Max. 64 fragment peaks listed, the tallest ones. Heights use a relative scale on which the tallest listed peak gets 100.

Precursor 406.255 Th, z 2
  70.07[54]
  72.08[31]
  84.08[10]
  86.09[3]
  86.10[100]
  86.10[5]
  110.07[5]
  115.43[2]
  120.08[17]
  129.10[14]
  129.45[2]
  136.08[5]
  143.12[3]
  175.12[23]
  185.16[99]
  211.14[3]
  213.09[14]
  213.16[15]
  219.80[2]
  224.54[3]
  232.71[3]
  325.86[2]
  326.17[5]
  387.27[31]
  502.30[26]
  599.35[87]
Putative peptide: VIPDLVR 90%
Intensity explained: 86%
Backbone bonds with an ion: 4 of 6
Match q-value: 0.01
Protein match: Clustered mitochondria protein homolog (CLU1, A0A444RVN0)
Organism: Verticillium dahliae
Precursor neutral mass: 810.495 Da
Residues the ladder does not order: V1-I2, L5-V6
Peak annotations:
m/z 70.07: imm(P)
m/z 72.08: imm(V)
m/z 86.10: imm(L/I)
m/z 175.12: y1
m/z 185.16: a2
m/z 211.14: internal IP
m/z 213.09: internal PD
m/z 213.16: b2
m/z 326.17: internal IPD
m/z 387.27: y3
m/z 502.30: y4
m/z 599.35: y5

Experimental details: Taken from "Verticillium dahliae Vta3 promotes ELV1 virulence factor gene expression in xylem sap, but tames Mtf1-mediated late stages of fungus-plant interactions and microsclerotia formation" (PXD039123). The sample material stems from Verticillium dahliae JR2. Recorded for this sample: strain: JR2; material: mycelium; medium: potato dextrose medium; time: 5 days growth; extract: GFP-Trap pull-down eluate. Digestion enzyme: trypsin. The mass spectrometer used for acquisition was Q Exactive HF. The peak lists were processed by MaxQuant, which moves fragments of known charge to their 1+ m/z.